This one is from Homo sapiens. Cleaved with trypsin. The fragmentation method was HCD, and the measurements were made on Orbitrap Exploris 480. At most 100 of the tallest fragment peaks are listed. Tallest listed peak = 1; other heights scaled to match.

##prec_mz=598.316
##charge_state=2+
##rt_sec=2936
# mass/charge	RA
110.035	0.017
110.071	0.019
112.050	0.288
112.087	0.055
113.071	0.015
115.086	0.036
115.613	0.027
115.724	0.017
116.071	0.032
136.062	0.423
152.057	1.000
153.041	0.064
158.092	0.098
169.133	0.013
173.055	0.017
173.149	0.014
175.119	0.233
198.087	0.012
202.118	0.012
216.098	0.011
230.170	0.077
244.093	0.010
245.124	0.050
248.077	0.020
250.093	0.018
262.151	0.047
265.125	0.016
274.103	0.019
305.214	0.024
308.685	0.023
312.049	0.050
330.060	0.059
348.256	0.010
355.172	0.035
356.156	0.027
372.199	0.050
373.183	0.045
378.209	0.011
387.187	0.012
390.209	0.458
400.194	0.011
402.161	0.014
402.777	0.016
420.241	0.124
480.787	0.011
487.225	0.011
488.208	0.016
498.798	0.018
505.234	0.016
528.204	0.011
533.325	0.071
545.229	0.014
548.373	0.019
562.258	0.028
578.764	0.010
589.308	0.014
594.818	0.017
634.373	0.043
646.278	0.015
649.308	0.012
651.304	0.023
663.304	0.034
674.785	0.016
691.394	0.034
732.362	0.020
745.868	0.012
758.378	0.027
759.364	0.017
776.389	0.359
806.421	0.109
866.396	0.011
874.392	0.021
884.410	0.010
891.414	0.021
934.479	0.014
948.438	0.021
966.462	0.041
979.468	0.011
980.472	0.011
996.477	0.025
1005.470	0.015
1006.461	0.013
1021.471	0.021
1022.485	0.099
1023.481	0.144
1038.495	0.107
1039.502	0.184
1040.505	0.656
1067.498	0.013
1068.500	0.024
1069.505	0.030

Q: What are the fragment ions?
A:
m/z 175.119: y1
m/z 262.151: y2
m/z 390.209: y3
m/z 505.234: y4
m/z 562.258: y5
m/z 663.304: y6
m/z 776.389: y7
m/z 420.241: b1
m/z 533.325: b2
m/z 634.373: b3
m/z 691.394: b4
m/z 806.421: b5
m/z 934.479: b6
m/z 158.092: y1-NH3
m/z 245.124: y2-NH3
m/z 372.199: y3-H2O
m/z 373.183: y3-NH3
m/z 487.225: y4-H2O
m/z 488.208: y4-NH3
m/z 545.229: y5-NH3
m/z 646.278: y6-NH3
m/z 758.378: y7-H2O
m/z 759.364: y7-NH3
m/z 589.308: precursor-H2O²⁺
m/z 274.103: int(TGD)
m/z 387.187: int(LTGD)
m/z 402.161: int(TGDQ)
m/z 112.087: immonium R-NH3
m/z 305.214: tag ion

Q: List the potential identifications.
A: [TMTpro]-DLTGDQSR
Estimated confidence: 99%
Other possibilities: none found

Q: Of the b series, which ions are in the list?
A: b1, b2, b3, b4, b5 and b6.